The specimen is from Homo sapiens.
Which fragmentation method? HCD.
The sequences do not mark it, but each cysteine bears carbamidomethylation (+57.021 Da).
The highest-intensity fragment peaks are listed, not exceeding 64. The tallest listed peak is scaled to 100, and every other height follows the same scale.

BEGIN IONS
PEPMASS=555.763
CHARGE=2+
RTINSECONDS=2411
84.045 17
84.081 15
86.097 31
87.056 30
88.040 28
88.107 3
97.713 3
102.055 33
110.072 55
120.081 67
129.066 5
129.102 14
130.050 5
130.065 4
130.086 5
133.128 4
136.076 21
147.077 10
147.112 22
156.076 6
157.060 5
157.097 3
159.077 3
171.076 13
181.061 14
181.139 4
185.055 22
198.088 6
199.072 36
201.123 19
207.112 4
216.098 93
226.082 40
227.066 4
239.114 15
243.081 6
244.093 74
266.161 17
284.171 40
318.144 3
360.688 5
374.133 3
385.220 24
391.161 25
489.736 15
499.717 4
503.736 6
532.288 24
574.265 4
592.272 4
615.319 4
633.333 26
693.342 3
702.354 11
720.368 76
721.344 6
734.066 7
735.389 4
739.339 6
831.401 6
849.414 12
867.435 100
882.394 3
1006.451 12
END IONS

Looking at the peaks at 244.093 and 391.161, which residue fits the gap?
That is a gap of 147.068, so it matches phenylalanine (F) (residue mass 147.068).

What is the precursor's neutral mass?
It is 1109.511 Da, since (m/z − 1.00728) × 2 gives that value.

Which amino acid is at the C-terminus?
Residue: lysine (K).

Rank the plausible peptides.
NEFSTFTHK
Conf.: 99%

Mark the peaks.
84.05 (immonium E-H2O), 84.08 (immonium K-NH3), 87.06 (a1), 102.06 (immonium E), 110.07 (immonium H), 120.08 (immonium F), 129.10 (y1-H2O), 130.09 (y1-NH3), 147.11 (y1), 216.10 (a2), 226.08 (b2-H2O), 227.07 (b2-NH3), 239.11 (internal-TH), 244.09 (b2), 266.16 (y2-H2O), 284.17 (y2), 360.69 (y6++), 374.13 (b3-NH3), 385.22 (y3), 391.16 (b3), 489.74 (y8-H2O++), 532.29 (y4), 615.32 (y5-H2O), 633.33 (y5), 702.35 (y6-H2O), 720.37 (y6), 867.44 (y7)

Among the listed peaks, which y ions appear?
y1, y2, y3, y4, y5, y6 and y7.